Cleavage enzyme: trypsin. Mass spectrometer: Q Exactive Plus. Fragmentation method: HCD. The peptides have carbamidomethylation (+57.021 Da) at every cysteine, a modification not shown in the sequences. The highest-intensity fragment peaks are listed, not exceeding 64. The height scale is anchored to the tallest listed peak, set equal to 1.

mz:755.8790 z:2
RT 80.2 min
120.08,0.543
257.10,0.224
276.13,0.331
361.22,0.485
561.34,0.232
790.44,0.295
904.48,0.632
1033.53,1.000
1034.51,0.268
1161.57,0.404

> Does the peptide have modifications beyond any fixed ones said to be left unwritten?
No, nothing to report.

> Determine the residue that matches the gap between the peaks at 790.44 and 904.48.
Peak-to-peak difference 114.04; matches asparagine (N), residue mass 114.04.

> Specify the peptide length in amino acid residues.
It has 13 residues.

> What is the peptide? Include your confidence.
{"TTFQENTQSISVR": 0.99}

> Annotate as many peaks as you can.
361.22 [y3] | 561.34 [y5] | 790.44 [y7] | 904.48 [y8] | 1033.53 [y9] | 1161.57 [y10] | 276.13 [int. FQ] | 120.08 [immonium F]

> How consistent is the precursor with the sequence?
We calculate m/z 755.8784, so the error is +0.7 ppm.

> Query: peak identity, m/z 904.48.
mz=904.48; ion=y8; description=the last 8 residues (NTQSISVR), charge 1+

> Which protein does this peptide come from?
Structural maintenance of chromosomes flexible hinge domain-containing protein 1 (SMCHD1, A6NHR9), residues 1208 to 1220.